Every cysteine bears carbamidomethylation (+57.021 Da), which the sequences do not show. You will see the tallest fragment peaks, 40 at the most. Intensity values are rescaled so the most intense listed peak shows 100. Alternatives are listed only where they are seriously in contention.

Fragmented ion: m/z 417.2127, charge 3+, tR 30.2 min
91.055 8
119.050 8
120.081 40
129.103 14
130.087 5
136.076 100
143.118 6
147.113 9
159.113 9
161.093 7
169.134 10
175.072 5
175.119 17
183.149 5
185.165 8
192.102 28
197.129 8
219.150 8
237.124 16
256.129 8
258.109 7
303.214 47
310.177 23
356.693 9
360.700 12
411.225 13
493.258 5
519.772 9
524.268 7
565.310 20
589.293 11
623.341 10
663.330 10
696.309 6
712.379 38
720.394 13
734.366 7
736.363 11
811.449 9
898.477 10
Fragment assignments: y1 = 175.12, y2 = 303.21, y4 = 565.31, y5 = 712.38, y5^2+ = 356.69, y6 = 811.45, y7 = 898.48, y8^2+ = 493.26, a2 = 237.12, int. SS = 175.07, immonium F = 120.08, immonium Y = 136.08
Rank 1: YTSSVFFDKR [almost certain, 99%]
Mods: none | Formula: C58H84N14O17 | Precursor error: +1.9 ppm | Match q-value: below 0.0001 | Residues the ladder does not order: Y1-T2, F7-D8

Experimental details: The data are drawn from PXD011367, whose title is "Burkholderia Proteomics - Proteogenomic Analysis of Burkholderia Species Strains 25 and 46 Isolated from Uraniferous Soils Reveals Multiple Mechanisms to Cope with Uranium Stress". This one is from Burkholderia sp. H5.7(2011). Sample details: strain: SRS-46; genome: SAMN08567954; material: cells; treatment: untreated (no uranium); dose: 0 µM uranium; time: 1 day; medium: 4 M medium with 0.04% yeast extract. Protein digestion was performed with trypsin. These spectra were measured on Q Exactive.